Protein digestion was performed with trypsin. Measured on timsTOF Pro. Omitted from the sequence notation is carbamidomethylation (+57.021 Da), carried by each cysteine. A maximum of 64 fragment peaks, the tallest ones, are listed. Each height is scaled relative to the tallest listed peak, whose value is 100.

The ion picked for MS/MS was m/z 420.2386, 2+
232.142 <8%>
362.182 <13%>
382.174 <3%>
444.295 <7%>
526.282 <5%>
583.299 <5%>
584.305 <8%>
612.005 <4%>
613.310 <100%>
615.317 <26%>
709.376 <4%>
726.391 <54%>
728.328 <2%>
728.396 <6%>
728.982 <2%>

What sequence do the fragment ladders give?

The precursor, m/z 420.2386 with charge state 2+, has neutral mass 838.463 Da.

y-ion series, C-terminus onward, starting at 19.018 (water plus a proton):
y2 232.142: +213.124 = perhaps G + R, or N + V (order unknown)
y4 526.282: +294.140 = a mass that would fit F + F
y5 613.310: +87.028 = S
y6 726.391: +113.081 = L/I
Final y -> MH+: 113.08 = L/I

Sequence with mass gaps: LLS(294.140 Da)(213.124 Da). Each L may be isoleucine.

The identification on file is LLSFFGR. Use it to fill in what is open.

- FF: calculated 294.137, observed 294.140
- GR: calculated 213.123, observed 213.124
Total: 838.470 Da calculated, 838.463 Da from the precursor.

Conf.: 0.90
Identified fragments: y2 = 232.14; y3-NH3 = 362.18; SFF internal = 382.17; y4 = 526.28; y5 = 613.31; y6-NH3 = 709.38; y6 = 726.39